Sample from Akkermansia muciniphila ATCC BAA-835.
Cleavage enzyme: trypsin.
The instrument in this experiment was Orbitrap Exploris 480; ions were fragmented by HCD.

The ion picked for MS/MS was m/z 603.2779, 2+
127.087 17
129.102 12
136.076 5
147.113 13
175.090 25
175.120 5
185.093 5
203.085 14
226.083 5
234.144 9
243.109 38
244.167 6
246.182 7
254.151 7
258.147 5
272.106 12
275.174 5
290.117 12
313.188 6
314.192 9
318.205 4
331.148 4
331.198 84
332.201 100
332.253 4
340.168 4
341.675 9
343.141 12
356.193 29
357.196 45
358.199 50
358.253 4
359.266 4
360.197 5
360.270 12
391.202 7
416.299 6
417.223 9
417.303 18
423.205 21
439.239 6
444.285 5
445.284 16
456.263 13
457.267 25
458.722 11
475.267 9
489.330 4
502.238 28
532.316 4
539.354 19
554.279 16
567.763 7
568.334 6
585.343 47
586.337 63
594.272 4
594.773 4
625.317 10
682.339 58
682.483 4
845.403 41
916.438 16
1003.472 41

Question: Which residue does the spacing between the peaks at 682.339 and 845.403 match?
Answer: Here the gap is 163.064, a match for tyrosine (Y) with its residue mass of 163.063.

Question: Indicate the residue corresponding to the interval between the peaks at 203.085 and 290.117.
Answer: Spacing 87.032 -> serine (S), residue mass 87.032.

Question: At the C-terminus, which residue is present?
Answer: R, that is, arginine.

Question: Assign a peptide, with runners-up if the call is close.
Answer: AMSAYGAHNQR
ID confidence: confident, 99%

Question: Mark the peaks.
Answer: 682.339 -> y6 | 845.403 -> y7 | 1003.472 -> y9 | 502.238 -> y9(2+) | 175.090 -> a2 | 423.205 -> y7(2+) | 554.279 -> y4 | 916.438 -> y8 | 203.085 -> b2 | 272.106 -> b3-H2O | 343.141 -> b4-H2O | 290.117 -> b3 | 458.722 -> y8(2+) | 625.317 -> y5 | 417.223 -> y3 | 341.675 -> y6(2+) | 567.763 -> y10(2+) | 175.120 -> y1 | 136.076 -> imm Y | 594.773 -> precursor-H2O(2+) isotope | 594.272 -> precursor-H2O(2+)

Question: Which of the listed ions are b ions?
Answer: b2 and b3.

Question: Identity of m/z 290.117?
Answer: m/z 290.117 = b3; the first 3 residues (AMS), charge 1+.

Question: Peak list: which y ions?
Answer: y1, y3, y4, y5, y6, y7, y8, y9 and y10.

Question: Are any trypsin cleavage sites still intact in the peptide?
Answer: Zero missed sites.